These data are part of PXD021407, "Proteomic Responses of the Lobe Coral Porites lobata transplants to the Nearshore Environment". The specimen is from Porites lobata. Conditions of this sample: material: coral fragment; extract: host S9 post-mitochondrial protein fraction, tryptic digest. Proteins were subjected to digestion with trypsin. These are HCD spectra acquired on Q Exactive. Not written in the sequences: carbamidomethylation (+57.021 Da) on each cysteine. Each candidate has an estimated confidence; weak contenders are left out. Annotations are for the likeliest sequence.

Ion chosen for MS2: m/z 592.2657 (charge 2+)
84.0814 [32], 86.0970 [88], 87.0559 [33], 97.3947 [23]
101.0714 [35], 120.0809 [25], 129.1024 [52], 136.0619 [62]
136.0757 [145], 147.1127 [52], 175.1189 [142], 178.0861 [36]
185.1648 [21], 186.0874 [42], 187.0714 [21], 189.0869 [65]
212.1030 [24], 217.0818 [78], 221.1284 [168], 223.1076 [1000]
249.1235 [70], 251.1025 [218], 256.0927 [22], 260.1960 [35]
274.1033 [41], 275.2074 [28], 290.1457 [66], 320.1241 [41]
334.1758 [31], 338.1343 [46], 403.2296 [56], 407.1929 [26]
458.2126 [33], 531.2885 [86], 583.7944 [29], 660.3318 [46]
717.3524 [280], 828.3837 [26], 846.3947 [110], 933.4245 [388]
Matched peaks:
86.10  L/I immonium
101.07  Q immonium
136.08  Y immonium
175.12  y1+
187.07  int. EG
189.09  int. SE-CO
217.08  int. SE
223.11  a2+
251.10  b2+
256.09  int. SEG-H2O
274.10  int. SEG
290.15  y2+
320.12  b3-H2O+
338.13  b3+
403.23  y3+
458.21  y8-H2O++
531.29  y4+
660.33  y5+
717.35  y6+
828.38  y7-H2O+
846.39  y7+
933.42  y8+
Peptide: SYSEGEQIDR (99%)
Calculated mass: 1182.5153 Da | Precursor mass error: +1.3 ppm | Cleavages seen: 8 of 9 | Species: Porites lobata